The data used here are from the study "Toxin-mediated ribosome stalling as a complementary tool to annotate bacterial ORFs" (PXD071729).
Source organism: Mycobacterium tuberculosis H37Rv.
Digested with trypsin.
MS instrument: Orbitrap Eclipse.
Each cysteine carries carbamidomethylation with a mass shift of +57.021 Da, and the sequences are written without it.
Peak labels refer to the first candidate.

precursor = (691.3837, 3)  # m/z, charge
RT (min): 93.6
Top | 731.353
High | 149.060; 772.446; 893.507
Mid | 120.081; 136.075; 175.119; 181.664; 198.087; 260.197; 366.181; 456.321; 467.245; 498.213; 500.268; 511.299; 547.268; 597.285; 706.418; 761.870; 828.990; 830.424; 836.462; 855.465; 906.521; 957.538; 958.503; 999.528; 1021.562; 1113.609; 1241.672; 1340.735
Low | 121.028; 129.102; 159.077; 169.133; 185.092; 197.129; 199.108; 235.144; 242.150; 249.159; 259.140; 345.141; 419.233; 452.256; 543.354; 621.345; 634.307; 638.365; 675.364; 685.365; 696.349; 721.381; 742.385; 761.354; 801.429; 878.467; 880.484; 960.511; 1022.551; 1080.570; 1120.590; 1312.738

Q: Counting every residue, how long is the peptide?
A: 20 residues in total.

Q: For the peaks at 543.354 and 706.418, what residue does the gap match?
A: The two peaks differ by 163.064; this matches tyrosine (Y), residue mass 163.063.

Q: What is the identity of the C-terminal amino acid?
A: K = lysine.

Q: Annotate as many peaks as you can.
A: 260.197 (y2), 456.321 (y4), 543.354 (y5), 706.418 (y6), 906.521 (y8), 1021.562 (y9), 772.446 (y14^2), 828.990 (y15^2), 893.507 (y16^2), 957.538 (y18^2), 159.077 (b2), 742.385 (b8), 855.465 (b9), 129.102 (y1-H2O), 1312.738 (y12-H2O), 198.087 (b3-H2O), 419.233 (b9-H2O^2), 675.364 (b14-NH3^2), 345.141 (int(SGAE)), 136.075 (Y immonium)

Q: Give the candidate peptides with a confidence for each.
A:
1. ASGAEIGRIPVDSIYSPVLK	very high

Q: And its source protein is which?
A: DNA-directed RNA polymerase subunit alpha (rpoA, P9WGZ1), residues 154 to 173.